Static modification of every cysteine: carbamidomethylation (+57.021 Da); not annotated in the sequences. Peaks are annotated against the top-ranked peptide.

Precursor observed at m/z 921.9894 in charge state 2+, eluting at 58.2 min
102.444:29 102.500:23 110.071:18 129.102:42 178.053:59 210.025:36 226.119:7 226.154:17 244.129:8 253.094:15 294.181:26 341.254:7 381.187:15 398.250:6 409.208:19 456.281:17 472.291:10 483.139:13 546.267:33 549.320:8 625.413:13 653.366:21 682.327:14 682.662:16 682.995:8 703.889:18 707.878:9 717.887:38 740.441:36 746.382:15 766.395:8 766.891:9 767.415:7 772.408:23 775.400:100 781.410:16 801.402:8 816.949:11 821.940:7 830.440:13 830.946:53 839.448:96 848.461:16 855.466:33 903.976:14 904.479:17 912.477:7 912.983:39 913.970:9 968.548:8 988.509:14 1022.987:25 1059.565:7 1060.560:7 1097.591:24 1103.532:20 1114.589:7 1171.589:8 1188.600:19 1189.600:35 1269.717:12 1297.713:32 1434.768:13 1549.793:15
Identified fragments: 294.181 = y(2) +KF | 409.208 = y(3) +D | 546.267 = y(4) +H | 746.382 = y(6) +SL | 988.509 = y(8) +IE | 1103.532 = y(9) +D | 398.250 = b(3) +IQR | 625.413 = b(5) +VK | 740.441 = b(6) +D | 855.466 = b(7) +D | 968.548 = b(8) +I | 1097.591 = b(9) +E | 1297.713 = b(11) +SL | 1434.768 = b(12) +H | 717.887 = b(12)++ | 1549.793 = b(13) +D | 775.400 = b(13)++ | 839.448 = b(14)++ +K | 766.395 = b(13)-H2O++ | 766.891 = b(13)-NH3++ | 830.440 = b(14)-H2O++ | 1269.717 = a(11) | 912.983 = precursor-H2O++ | 244.129 = int KD | 253.094 = int HD | 381.187 = int HDK | 110.071 = immonium H
Assignment: IQRVKDDIESLHDKF
Probability correct: 99%
PTMs: none; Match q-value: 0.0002; Protein match: Cytoplasmic dynein 1 heavy chain 1 (DYNC1H1, Q14204); Position in protein: 609-623; Protein's organism: Homo sapiens; Observed mass: 1841.964 Da; Residues whose order the peaks leave open: I1-R3, V4-K5, S10-L11

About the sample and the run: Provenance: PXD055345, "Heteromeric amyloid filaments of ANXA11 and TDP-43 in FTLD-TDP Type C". In terms of species, the sample is from Homo sapiens. Conditions of this sample: material: prefrontal cortex, sarkosyl-insoluble filament extract; clinical group: FTLD-TDP type C; extract: sarkosyl-insoluble, chymotrypsin digest; fraction: 3. Enzymatic digestion was performed using chymotrypsin. How were the spectra acquired? On Q Exactive Plus, using HCD.